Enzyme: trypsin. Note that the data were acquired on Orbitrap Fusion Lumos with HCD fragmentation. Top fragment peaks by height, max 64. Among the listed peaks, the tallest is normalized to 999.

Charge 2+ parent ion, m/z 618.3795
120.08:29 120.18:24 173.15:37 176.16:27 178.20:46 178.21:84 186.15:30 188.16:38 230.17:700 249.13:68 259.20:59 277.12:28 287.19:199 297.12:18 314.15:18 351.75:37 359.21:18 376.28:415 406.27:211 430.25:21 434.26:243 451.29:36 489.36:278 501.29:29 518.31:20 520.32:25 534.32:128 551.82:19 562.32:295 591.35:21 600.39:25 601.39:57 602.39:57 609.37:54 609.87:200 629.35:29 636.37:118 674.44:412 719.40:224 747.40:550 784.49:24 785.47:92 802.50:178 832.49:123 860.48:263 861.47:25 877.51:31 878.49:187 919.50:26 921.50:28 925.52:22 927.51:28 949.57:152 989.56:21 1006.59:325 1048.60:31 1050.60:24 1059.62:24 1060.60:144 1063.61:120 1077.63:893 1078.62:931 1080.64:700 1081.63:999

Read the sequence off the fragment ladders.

The neutral mass is 1234.744 Da for the 2+ precursor at m/z 618.3795.

y series, read from the C-terminus, starting from water plus a proton (19.018):
y1 376.28: +357.26 = K(+229.16)
y2 489.36: +113.08 = L/I
y4 674.44: +185.08 = tentatively A + N, or G + Q, order unknown
y5 802.50: +128.06 = Q
y6 949.57: +147.07 = F
Intact peptide (MH+) less the final y ion: 286.18 = G with the terminal +229.16

b ladder, read from the N-terminal end, beginning with a proton (1.007):
b1 287.19: +286.18 = G with the terminal +229.16
b2 434.26: +147.07 = F
b3 562.32: +128.06 = Q
b5 747.40: +185.08 = tentatively A + N, or G + Q, order unknown
b6 860.48: +113.08 = L/I
What is left from the last b ion to MH+ less water: 357.26 = K(+229.16)

From these steps alone: [TMT6plex]-GFQ<185.08>LK[TMT6plex]. Leu and Ile weigh the same, so both are written L.

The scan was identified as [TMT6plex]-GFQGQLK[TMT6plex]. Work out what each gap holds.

GQ accounts for the 185.08 gap (calc. 185.080).
Peptide mass: 1234.744 Da (calculated).

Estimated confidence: very likely
Identified fragments: 376.28 y1 | 489.36 y2 | 674.44 y4 | 802.50 y5 | 949.57 y6 | 287.19 b1 | 434.26 b2 | 562.32 b3 | 747.40 b5 | 860.48 b6 | 600.39 y3-17 | 785.47 y5-17 | 259.20 a1 | 406.27 a2 | 534.32 a3 | 719.40 a5 | 832.49 a6 | 609.37 precursor-18^2+ | 609.87 precursor-17^2+ | 314.15 QGQ internal | 120.08 imm. F | 230.17 whole tag